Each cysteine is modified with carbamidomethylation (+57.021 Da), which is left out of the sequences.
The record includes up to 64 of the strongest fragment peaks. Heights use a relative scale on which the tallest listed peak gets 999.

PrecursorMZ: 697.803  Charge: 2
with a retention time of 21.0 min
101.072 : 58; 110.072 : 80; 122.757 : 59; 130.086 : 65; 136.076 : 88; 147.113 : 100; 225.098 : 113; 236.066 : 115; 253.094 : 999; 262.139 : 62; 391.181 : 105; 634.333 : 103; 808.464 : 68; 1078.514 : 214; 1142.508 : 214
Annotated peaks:
147.113	y1
262.139	y2
391.181	y3
1142.508	y10
253.094	b2
130.086	y1-NH3
1078.514	y10-CH4SO
225.098	a2
110.072	immonium H
Best hit: DHPDM[Oxidation]AHAIEDK, probability 0.90
Modified residues: oxidation on M5 | Elemental formula: C57H87N17O22S | Monoisotopic mass: 1393.5932 Da | Bond coverage: 4 of 11 | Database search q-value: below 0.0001 | Organism: Paracoccus denitrificans | Order taken from the database: D1-H2, P3-I9

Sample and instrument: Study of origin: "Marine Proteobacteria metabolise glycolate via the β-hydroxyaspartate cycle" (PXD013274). Source organism: Paracoccus denitrificans PD1222. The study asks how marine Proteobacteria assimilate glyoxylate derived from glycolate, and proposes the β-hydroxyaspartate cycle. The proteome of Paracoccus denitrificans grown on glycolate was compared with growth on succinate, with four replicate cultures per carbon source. Experimental condition: strain: PD1222; material: cells; time: mid-exponential phase; extract: SDS lysate, tryptic peptides (SP3). Proteolysis: trypsin. The mass spectrometer was Q Exactive.